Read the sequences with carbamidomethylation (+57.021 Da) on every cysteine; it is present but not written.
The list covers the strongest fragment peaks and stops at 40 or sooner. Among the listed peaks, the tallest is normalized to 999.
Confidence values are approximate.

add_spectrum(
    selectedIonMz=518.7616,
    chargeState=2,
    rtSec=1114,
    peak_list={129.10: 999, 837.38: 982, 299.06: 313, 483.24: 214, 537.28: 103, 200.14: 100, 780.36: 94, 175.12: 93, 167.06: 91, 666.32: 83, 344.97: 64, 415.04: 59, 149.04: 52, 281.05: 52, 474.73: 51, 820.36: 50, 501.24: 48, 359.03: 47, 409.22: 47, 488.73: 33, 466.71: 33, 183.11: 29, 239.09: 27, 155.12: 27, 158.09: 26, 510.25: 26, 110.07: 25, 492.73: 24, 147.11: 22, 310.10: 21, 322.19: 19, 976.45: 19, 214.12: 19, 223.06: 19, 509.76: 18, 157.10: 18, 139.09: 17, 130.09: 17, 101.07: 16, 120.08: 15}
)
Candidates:
1. AKGNEQSFR	0.99
Modifications: none | Calculated mass: 1035.5098 Da | Mass error: -1.1 ppm | Cleavages seen: 8 of 8 | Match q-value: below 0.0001 | Observed mass: 1035.509 Da | Order taken from the database: none
Marked peaks: y1 (175.12) | y2 (322.19) | y3 (409.22) | y4 (537.28) | y5 (666.32) | y6 (780.36) | y7 (837.38) | y8++ (483.24) | b2 (200.14) | y1-NH3 (158.09) | y7-NH3 (820.36) | y8-NH3++ (474.73) | b2-NH3 (183.11) | p-H2O++ (509.76) | p-NH3++ (510.25) | immonium Q (101.07) | immonium F (120.08)

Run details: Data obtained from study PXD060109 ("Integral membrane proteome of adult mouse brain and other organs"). Sample from Mus musculus. Protease for the digest: trypsin.